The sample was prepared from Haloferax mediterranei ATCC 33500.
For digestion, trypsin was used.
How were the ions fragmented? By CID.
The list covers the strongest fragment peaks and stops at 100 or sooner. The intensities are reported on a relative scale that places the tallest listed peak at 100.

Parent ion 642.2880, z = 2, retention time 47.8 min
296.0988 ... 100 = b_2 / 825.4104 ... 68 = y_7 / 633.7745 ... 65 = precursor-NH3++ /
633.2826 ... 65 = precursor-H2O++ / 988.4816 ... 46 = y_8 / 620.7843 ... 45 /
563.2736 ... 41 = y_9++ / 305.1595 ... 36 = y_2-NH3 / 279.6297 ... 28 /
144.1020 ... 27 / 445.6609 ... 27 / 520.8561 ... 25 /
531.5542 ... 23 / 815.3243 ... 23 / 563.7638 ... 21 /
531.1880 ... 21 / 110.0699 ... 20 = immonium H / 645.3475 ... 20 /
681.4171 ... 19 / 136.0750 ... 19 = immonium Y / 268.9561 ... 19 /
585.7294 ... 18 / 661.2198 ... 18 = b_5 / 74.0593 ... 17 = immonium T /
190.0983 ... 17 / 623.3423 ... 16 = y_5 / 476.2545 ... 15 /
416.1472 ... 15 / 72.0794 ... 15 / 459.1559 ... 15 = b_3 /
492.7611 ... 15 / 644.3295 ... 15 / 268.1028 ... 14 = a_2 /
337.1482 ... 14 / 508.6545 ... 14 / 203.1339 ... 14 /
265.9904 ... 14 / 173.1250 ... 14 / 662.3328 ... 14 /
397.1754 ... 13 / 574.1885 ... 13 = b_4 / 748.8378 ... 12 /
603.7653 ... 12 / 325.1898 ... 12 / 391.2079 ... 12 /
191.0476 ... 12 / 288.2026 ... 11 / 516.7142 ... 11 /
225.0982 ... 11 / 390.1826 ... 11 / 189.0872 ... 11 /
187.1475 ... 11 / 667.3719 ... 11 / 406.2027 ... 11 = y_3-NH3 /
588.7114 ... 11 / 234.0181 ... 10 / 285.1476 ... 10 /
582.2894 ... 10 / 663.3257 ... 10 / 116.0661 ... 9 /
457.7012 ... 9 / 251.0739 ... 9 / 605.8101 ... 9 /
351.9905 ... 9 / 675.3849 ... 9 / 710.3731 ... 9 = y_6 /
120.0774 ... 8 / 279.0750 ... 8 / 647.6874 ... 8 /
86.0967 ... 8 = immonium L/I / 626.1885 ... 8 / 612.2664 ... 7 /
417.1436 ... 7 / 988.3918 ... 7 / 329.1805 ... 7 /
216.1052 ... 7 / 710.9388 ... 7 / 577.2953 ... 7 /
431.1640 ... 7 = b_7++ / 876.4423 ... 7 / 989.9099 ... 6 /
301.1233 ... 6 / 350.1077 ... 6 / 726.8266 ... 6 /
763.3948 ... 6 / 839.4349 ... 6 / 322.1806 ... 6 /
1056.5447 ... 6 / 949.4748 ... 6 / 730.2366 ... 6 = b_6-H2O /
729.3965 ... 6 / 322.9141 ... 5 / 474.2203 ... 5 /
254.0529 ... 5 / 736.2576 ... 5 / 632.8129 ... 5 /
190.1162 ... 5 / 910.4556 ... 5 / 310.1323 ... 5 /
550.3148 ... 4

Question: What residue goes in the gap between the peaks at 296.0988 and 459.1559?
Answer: Gap 163.0571: tyrosine (Y), residue mass 163.0633.

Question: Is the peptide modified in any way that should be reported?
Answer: Affirmative: carbamylation on the N-terminus.

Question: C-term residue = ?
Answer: R = arginine.

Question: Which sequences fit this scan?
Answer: [Carbamyl]-DHYDSSLTFR 85%; else anything else 15%

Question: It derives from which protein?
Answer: Succinate dehydrogenase (sdhB, I3R8D6), residues 96 to 105.